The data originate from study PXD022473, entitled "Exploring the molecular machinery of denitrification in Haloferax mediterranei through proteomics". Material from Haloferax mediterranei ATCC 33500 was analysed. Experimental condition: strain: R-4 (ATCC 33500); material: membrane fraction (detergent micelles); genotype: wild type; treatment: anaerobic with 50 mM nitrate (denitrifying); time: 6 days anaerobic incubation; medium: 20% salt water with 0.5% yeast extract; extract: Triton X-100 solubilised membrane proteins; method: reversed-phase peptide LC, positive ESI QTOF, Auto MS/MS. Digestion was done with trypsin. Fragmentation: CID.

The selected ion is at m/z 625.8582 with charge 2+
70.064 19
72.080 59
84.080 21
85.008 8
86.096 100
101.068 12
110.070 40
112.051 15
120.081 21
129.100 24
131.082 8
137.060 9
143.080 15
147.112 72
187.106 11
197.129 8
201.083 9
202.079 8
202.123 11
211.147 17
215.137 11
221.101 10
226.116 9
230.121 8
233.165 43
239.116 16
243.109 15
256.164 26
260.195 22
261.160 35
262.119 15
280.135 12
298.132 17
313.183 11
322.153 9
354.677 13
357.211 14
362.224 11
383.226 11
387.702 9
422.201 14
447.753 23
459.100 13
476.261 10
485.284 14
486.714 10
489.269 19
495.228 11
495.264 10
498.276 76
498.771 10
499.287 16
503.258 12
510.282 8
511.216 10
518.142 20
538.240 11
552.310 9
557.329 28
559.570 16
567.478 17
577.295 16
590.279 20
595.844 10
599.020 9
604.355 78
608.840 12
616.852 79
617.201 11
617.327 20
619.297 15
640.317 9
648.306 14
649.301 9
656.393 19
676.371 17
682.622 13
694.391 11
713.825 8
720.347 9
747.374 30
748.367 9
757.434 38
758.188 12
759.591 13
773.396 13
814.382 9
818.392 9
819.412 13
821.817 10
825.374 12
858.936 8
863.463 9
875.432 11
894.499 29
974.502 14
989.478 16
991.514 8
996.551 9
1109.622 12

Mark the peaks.
147.112 y1
260.195 y2
557.329 y5
656.393 y6
757.434 y7
894.499 y8
447.753 y8++
498.276 y9++
143.080 b1
256.164 b2
357.211 b3
991.514 b9
129.100 y1-H2O
489.269 y9-H2O++
476.261 b4-H2O
676.371 b6-H2O
616.852 precursor-H2O++
70.064 Imm-P
72.080 Imm-V
84.080 Imm-K-NH3
86.096 Imm-L/I
110.070 Imm-H

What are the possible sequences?
1. (carb)-VITHTVPAELK [0.85]
2. something unlisted [0.15]

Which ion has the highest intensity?
Assignment for m/z 86.096: Imm-L/I, i.e. the immonium ion of leucine or isoleucine.

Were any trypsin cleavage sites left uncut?
It has none.

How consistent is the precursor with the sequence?
Theoretical m/z = 625.8588, thus error = -1.0 ppm.

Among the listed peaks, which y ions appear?
y1, y2, y5, y6, y7, y8 and y9.